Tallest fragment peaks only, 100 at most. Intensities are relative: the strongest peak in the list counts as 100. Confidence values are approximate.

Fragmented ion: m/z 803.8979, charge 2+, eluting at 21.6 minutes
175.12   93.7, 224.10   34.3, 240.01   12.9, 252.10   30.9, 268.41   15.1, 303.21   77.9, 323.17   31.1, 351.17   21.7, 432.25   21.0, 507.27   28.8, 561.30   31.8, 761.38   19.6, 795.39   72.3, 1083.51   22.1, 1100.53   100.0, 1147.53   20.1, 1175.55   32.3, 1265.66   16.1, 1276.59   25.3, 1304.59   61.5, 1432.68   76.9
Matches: {"D(-18.01)GPVRPQNAEEEKR": "good"}
PTMs: dehydration on D1
Monoisotopic mass: 1605.7859 Da
Intensity explained: 92%
Bond coverage: 8 of 13
Neutral mass: 1605.781 Da
Matched peaks: 175.12 -> y1 | 224.10 -> a3 | 252.10 -> b3 | 303.21 -> y2 | 323.17 -> a4 | 351.17 -> b4 | 432.25 -> y3 | 507.27 -> b5 | 561.30 -> y4 | 761.38 -> y6 | 795.39 -> parent-NH3^2+ | 1083.51 -> y9-NH3 | 1100.53 -> y9 | 1175.55 -> b11 | 1276.59 -> a12 | 1304.59 -> b12 | 1432.68 -> b13

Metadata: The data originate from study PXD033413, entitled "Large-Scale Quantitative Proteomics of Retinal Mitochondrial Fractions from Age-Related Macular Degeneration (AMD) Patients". The material is from Homo sapiens. Conditions of this sample: material: retinal pigment epithelium, organelle-enriched fraction; clinical group: early AMD (Minnesota Grading System stage 2). Enzyme: trypsin. Measured on Orbitrap Fusion Lumos.